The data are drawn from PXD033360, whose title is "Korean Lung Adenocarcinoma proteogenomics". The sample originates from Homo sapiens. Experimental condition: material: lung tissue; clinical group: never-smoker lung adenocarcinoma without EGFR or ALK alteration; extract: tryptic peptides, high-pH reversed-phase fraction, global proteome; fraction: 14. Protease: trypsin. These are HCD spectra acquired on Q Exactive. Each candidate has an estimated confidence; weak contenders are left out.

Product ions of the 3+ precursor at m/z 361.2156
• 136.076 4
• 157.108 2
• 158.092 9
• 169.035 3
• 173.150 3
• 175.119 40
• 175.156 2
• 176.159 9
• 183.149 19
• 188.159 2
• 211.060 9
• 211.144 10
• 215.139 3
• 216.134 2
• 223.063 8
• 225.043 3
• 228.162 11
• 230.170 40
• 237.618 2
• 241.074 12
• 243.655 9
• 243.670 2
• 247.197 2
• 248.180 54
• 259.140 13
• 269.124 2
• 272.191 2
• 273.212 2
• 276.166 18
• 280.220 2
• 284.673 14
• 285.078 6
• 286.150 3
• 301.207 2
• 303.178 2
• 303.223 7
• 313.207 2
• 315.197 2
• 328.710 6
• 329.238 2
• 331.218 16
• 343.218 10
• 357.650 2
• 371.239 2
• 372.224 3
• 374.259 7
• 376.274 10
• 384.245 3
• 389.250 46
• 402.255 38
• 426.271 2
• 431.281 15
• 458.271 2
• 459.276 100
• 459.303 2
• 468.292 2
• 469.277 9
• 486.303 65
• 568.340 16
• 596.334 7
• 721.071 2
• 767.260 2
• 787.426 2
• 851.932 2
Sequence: (tmt)-TAGHPLTR (confident, 99%)
Precursor mass error: +0.6 ppm
Matched intensity: 70%
Cleavages seen: 7 of 7
From protein: Tyrosine-protein phosphatase non-receptor type 7 (PTPN7, P35236)
Protein positions: 77-84
Stretches of unproven order: none
Ion assignments: 157.108 y(1)-18, 158.092 y(1)-17, 175.119 y(1), 183.149 PL-28 internal, 211.144 PL internal, 215.139 LT internal, 230.170 whole tag, 243.655 y(4)^2+, 259.140 y(2)-17, 276.166 y(2), 303.178 y(5)-18^2+, 303.223 a(1), 331.218 b(1), 371.239 y(3)-18, 372.224 y(3)-17, 374.259 a(2), 384.245 b(2)-18, 389.250 y(3), 402.255 b(2), 431.281 a(3), 459.276 b(3), 468.292 y(4)-18, 469.277 y(4)-17, 486.303 y(4), 568.340 a(4), 596.334 b(4)